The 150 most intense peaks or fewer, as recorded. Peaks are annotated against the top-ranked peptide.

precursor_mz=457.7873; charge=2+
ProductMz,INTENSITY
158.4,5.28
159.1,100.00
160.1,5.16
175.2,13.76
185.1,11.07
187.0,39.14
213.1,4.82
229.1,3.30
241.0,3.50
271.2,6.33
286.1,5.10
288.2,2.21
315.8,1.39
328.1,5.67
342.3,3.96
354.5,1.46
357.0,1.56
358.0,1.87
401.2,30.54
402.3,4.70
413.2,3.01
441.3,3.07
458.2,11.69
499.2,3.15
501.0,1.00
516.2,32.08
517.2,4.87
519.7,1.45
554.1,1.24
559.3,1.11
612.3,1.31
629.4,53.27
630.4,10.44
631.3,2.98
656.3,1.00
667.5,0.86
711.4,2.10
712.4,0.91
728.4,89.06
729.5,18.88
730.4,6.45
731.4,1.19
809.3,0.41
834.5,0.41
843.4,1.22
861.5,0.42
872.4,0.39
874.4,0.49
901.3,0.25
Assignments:
175.2: y1
288.2: y2
401.2: y3
516.2: y4
629.4: y5
728.4: y6
187.0: b2
286.1: b3
271.2: y2-NH3
499.2: y4-NH3
711.4: y6-NH3
159.1: a2
402.3: y3 13C
517.2: y4 13C
630.4: y5 13C
729.5: y6 13C
Call: SVVLDLLR
Confidence: firm
PTMs: none; Calculated monoisotopic mass: 913.5597 Da; Mass error: +0.4 ppm; Cleavages seen: 6 of 7; Source protein: acetyl-CoA carboxylase (LOC108715603, A0A1L8HZX3); Position in protein: 1088-1095; Precursor neutral mass: 913.560 Da; Order taken from the database: S1-V2

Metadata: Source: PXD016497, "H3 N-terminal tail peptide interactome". Sampled organism(s): Xenopus laevis. The study asks why the histone variant H3.3, and in particular its serine 31, is required for Xenopus gastrulation. Biotinylated H3.3 N-terminal tail peptides (wild type, S31A, phospho-mimic S31D) were used as baits in pull-downs from interphase or mitotic Xenopus egg extracts to identify proteins attracted or repelled by the S31 change. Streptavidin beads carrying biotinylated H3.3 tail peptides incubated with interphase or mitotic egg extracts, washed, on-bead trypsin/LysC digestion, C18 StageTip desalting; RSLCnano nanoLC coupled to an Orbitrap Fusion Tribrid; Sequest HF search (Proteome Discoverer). Digestion: trypsin. Peptide fragmentation: HCD. Fragment m/z values are accurate only to about 0.5.